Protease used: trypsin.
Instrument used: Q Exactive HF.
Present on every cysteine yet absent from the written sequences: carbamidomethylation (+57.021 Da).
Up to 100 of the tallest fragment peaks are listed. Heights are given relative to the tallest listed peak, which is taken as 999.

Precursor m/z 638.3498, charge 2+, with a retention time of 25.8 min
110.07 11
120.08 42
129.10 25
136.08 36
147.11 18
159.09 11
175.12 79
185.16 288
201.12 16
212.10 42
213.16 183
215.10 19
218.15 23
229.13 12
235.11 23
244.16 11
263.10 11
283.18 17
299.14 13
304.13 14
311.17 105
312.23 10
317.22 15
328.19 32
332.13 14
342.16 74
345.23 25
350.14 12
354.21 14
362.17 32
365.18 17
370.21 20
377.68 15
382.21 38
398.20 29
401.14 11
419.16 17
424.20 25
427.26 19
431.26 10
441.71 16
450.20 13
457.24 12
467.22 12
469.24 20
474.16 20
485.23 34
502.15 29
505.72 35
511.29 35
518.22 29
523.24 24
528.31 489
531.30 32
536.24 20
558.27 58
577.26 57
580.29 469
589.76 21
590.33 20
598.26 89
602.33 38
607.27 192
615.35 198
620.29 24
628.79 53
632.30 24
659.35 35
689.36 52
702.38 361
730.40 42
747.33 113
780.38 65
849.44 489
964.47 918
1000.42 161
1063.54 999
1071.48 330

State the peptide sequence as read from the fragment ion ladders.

The neutral mass of the precursor (m/z 638.3498, 2+) is 1274.685 Da.

Series: y; read from: C-terminus; start: water plus a proton (19.018):
y1 147.11: +128.09 = K
y2 218.15: +71.04 = A
y3 317.22: +99.07 = V
y4 431.26: +114.04 = N
y5 528.31: +97.05 = P
y6 615.35: +87.04 = S
y7 702.38: +87.03 = S
y8 849.44: +147.06 = F
y9 964.47: +115.03 = D
y10 1063.54: +99.07 = V
Going from the last y ion to the whole peptide (MH+): 212.15 = possibly L/I + V (order not shown)

b ions in order from the N-terminus, measured from a proton (1.007):
b2 213.16: +212.15 = possibly L/I + V (order not shown)
b3 312.23: +99.07 = V
b4 427.26: +115.03 = D

Together the steps give <gap 212.15>VDFSSPNVAK, with each open stretch written as its mass.

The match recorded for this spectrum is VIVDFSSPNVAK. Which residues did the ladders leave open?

212.15 Da is VI, whose residues add up to 212.152.
Its calculated mass is 1274.687 Da, and the precursor gives 1274.685.

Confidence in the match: 99%
Fragment assignments: 120.08 imm. F; 129.10 y1-H2O; 147.11 y1; 185.16 a2; 201.12 y2-NH3; 212.10 internal PN; 213.16 b2; 215.10 internal VD; 218.15 y2; 235.11 internal FS; 263.10 internal DF; 299.14 internal SPN; 311.17 internal PNV; 312.23 b3; 317.22 y3; 328.19 internal IVD; 332.13 internal DFS-H2O; 350.14 internal DFS; 362.17 internal VDF; 382.21 internal PNVA; 398.20 internal SPNV; 427.26 b4; 431.26 y4; 511.29 y5-NH3; 528.31 y5; 615.35 y6; 702.38 y7; 849.44 y8; 964.47 y9; 1063.54 y10